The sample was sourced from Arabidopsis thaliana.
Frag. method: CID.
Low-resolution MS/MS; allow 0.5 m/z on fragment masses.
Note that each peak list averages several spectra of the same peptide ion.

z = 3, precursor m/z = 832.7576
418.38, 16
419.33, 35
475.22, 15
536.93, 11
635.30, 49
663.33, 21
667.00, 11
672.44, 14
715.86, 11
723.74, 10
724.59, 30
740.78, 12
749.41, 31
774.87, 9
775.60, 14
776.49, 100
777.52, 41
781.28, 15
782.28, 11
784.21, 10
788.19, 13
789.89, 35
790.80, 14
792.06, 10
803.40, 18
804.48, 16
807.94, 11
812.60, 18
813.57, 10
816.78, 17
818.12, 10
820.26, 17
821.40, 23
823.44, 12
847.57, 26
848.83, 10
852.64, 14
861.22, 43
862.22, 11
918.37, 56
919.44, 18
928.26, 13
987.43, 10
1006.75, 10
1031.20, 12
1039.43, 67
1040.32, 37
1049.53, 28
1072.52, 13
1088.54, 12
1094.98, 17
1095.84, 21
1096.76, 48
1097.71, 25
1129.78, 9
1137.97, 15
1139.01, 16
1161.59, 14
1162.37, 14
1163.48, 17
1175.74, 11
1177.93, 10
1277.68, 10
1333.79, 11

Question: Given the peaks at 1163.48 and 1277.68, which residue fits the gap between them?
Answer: The difference is 114.20, which corresponds to asparagine (N), residue mass 114.04.

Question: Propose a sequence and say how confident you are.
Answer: {"[+304.2054]-NPFLPQAFNNMAVIC[+57.0215]HYR": 0.99}

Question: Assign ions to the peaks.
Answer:
- 419.33: b1
- 475.22: y3
- 635.30: y4
- 663.33: b3
- 724.59: b10^2
- 776.49: b4
- 777.52: b4 M+1
- 789.89: b11^2
- 812.60: y13^2
- 847.57: y6
- 861.22: y14^2
- 918.37: y7
- 919.44: y7 M+1
- 1039.43: y17^2
- 1049.53: y8
- 1072.52: b7
- 1161.59: b17^2
- 1163.48: y9
- 1277.68: y10
- 1333.79: b9

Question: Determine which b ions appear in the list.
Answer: b1, b3, b4, b7, b9, b10, b11 and b17.

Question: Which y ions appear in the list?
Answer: y3, y4, y6, y7, y8, y9, y10, y13, y14 and y17.